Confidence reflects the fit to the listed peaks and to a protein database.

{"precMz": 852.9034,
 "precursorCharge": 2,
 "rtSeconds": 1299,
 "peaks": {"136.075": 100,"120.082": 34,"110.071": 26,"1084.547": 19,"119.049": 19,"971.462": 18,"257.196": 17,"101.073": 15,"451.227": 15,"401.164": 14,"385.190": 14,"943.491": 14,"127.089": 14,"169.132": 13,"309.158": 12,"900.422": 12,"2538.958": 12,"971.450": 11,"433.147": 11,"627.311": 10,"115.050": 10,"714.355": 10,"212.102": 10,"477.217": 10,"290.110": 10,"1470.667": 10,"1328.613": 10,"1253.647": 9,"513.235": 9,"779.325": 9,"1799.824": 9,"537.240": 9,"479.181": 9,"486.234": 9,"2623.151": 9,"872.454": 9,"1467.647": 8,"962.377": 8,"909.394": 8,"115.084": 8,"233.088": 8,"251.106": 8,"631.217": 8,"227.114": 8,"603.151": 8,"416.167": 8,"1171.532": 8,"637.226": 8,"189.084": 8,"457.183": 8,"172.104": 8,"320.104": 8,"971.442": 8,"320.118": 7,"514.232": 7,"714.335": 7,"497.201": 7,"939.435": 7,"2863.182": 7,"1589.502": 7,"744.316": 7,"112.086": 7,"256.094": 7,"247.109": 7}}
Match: RNNEISWAIEDASEA
How sure: 99%
Molecular formula: C71H109N21O28; Precursor mass error: +10.1 ppm; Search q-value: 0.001; From protein: Leucine-rich repeats and immunoglobulin-like domains protein 2 (LRIG2, O94898); Position in protein: 367-381; Organism: Homo sapiens; Order not shown by the fragments: R1-N3, E10-D11, A12-A15
Assigned peaks: 1084.547 b9 | 971.462 b8 | 385.190 b3 | 900.422 b7 | 627.311 b5 | 714.355 b6 | 1328.613 b11 | 486.234 b8 2+ | 514.232 b4 | 497.201 b4-NH3 | 112.086 immonium R-NH3

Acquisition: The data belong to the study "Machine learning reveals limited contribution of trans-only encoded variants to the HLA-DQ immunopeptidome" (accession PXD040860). Origin (species): Homo sapiens. Recorded for this sample: run type: fraction series; strain: IHW09061; material: HLA-homozygous B lymphoblastoid cells; medium: RPMI with 15% fetal bovine serum and sodium pyruvate; extract: HLA-DQ-bound peptides (SPVL3 antibody affinity eluate); fraction: RP-HPLC fraction 23. The peptides went into the measurement without being digested by a protease. Measurements were performed with TripleTOF 5600 as the instrument.